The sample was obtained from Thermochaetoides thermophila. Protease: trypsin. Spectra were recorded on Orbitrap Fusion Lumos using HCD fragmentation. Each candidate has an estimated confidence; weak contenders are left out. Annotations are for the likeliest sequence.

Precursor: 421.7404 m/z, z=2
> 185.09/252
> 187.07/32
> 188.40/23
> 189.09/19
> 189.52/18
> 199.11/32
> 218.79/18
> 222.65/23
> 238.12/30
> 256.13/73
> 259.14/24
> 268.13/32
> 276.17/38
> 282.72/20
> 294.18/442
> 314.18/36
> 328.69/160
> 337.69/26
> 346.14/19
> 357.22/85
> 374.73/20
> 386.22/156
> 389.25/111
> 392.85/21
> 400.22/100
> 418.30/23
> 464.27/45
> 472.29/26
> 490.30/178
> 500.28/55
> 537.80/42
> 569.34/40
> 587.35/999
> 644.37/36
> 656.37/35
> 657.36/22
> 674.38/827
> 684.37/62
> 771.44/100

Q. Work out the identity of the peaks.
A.
* 185.09 = internal PS
* 199.11 = internal PT
* 238.12 = b3-H2O
* 256.13 = b3
* 259.14 = y2-NH3
* 276.17 = y2
* 294.18 = y5^2+
* 328.69 = y6-H2O^2+
* 337.69 = y6^2+
* 386.22 = y7^2+
* 389.25 = y3
* 472.29 = y4-H2O
* 490.30 = y4
* 569.34 = y5-H2O
* 587.35 = y5
* 656.37 = y6-H2O
* 657.36 = y6-NH3
* 674.38 = y6
* 771.44 = y7

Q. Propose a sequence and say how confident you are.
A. {"APSPTLTR": "very high"}

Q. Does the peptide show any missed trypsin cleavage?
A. None.

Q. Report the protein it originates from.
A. Putative mitochondrial fusion protein (CTHT_0025000, G0S5P5, Chaetomium thermophilum), residues 163 to 170.